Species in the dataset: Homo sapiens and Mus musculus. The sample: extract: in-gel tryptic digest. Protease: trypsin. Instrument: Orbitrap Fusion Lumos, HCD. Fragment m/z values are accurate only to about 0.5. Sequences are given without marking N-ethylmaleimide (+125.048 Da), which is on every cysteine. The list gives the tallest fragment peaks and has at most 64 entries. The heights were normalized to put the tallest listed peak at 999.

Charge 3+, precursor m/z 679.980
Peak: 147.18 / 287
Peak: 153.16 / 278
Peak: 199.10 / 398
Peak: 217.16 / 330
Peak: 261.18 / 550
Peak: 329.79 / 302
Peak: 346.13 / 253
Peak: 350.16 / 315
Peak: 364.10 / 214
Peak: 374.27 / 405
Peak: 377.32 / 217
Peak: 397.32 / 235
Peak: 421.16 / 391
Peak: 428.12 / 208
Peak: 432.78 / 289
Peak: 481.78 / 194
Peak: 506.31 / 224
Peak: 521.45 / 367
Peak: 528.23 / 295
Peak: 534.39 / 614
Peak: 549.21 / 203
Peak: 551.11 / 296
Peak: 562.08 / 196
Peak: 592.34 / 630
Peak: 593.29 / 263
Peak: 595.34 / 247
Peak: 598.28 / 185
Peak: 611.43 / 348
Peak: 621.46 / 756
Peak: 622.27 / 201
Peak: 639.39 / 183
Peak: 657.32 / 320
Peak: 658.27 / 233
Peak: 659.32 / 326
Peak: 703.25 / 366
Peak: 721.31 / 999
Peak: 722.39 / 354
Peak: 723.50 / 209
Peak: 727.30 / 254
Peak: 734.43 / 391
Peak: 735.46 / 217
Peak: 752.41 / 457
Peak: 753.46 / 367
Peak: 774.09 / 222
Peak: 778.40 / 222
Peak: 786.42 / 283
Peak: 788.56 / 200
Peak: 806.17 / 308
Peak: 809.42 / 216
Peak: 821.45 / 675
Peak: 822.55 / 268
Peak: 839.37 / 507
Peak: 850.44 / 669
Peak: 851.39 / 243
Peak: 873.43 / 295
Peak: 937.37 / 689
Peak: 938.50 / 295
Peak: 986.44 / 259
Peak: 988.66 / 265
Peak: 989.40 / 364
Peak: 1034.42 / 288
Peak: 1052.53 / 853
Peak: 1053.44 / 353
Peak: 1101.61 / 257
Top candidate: LIHGLSMSM[Oxidation]DSEEAM[Oxidation]INK
How sure: 98%
Intensity explained: 57%
Backbone bonds with an ion: 14 of 17
Precursor neutral mass: 2036.918 Da
Order taken from the database: L1-G4
Fragment annotation:
147.18	y1
261.18	y2
374.27	y3
521.45	y4
592.34	y5
721.31	y6
850.44	y7
937.37	y8
1052.53	y9
809.42	y14^2
421.16	b4
534.39	b5
621.46	b6
752.41	b7
839.37	b8
986.44	b9
1101.61	b10
659.32	b12^2
734.43	b7-H2O
821.45	b8-H2O
593.29	y5 M+1
622.27	b6 M+1
722.39	y6 M+1
735.46	b7-H2O M+1
822.55	b8-H2O M+1
851.39	y7 M+1
938.50	y8 M+1
1053.44	y9 M+1